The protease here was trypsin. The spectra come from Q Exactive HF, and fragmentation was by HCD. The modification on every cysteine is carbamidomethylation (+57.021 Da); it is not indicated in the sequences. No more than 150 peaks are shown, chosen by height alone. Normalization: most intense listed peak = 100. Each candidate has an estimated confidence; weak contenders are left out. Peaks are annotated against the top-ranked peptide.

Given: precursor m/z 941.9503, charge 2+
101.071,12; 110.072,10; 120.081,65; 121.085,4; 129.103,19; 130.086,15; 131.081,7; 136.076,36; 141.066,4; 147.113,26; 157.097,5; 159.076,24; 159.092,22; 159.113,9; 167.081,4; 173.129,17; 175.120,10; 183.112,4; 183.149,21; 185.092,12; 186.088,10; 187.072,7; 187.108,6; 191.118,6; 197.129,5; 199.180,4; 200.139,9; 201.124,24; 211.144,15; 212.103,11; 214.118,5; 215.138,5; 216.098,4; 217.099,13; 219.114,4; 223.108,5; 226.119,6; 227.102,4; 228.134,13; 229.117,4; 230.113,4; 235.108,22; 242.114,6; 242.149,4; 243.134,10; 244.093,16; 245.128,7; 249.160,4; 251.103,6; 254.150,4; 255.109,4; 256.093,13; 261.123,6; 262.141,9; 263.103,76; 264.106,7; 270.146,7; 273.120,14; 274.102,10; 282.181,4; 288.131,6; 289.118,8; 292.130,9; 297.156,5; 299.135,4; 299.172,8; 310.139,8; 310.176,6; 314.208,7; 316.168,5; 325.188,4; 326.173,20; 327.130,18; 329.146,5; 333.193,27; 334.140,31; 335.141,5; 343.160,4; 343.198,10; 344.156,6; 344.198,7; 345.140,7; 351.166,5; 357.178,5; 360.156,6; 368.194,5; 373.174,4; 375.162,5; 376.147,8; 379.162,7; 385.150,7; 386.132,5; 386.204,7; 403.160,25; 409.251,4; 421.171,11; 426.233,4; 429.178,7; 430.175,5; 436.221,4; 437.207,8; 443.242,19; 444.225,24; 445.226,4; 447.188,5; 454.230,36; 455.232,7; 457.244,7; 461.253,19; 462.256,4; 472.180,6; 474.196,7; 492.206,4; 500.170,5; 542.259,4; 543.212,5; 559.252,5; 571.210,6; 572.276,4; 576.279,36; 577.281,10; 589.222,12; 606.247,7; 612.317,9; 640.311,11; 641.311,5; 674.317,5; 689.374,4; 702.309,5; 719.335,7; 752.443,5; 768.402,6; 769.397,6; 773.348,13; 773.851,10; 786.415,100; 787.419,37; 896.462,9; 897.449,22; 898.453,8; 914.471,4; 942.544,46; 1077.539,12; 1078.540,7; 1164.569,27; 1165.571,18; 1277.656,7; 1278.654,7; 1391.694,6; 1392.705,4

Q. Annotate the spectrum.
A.
  147.113 y1 +K
  333.193 y2 +W
  461.253 y3 +Q
  576.279 y4 +D
  786.415 y6 +PI
  914.471 y7 +Q
  1077.539 y8 +Y
  1164.569 y9 +S
  1277.656 y10 +L
  1391.694 y11 +N
  263.103 b2 +FD
  334.140 b3 +A
  421.171 b4 +S
  492.206 b5 +A
  606.247 b6 +N
  719.335 b7 +L
  129.103 y1-H2O
  130.086 y1-NH3
  316.168 y2-NH3
  443.242 y3-H2O
  444.225 y3-NH3
  559.252 y4-NH3
  768.402 y6-H2O
  896.462 y7-H2O
  897.449 y7-NH3
  403.160 b4-H2O
  474.196 b5-H2O
  589.222 b6-NH3
  702.309 b7-NH3
  235.108 a2
  131.081 internal-AS-CO
  141.066 internal-AS-H2O
  159.076 internal-AS
  173.129 internal-LS-CO
  183.112 internal-LS-H2O
  183.149 internal-PI-CO
  186.088 internal-AN
  187.072 internal-DA
  200.139 internal-NL-CO
  201.124 internal-LS
  211.144 internal-PI
  212.103 internal-ASA-H2O
  216.098 internal-DQ-CO
  223.108 internal-SY-CO
  226.119 internal-QP
  228.134 internal-NL
  229.117 internal-ID
  230.113 internal-ASA
  244.093 internal-DQ
  251.103 internal-SY
  255.109 internal-SAN-H2O
  256.093 internal-DAS-H2O
  273.120 internal-SAN
  274.102 internal-DAS
  292.130 internal-YQ
  299.172 internal-ANL
  326.173 internal-PID
  344.156 internal-ASAN
  345.140 internal-DASA
  357.178 internal-IDQ
  379.162 internal-SYQ
  386.204 internal-SANL
  430.175 internal-DQW
  454.230 internal-QPID
  640.311 internal-PIDQW
  101.071 Imm-Q
  120.081 Imm-F
  136.076 Imm-Y
  159.092 Imm-W
  121.085 Imm-F isotope
  264.106 b2 isotope
  335.141 b3 isotope
  445.226 y3-NH3 isotope
  455.232 internal-QPID isotope
  462.256 y3 isotope
  577.281 y4 isotope
  641.311 internal-PIDQW isotope
  787.419 y6 isotope
  898.453 y7-NH3 isotope
  1078.540 y8 isotope
  1165.571 y9 isotope
  1278.654 y10 isotope
  1392.705 y11 isotope

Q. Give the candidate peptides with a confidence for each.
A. FDASANLSYQPIDQWK
Estimated probability: 0.99

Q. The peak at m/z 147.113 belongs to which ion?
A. Assignment for m/z 147.113: y1, i.e. the last residue (K), charge 1+.

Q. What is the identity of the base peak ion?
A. At m/z 786.415: y6, corresponding to the last 6 residues (PIDQWK), charge 1+.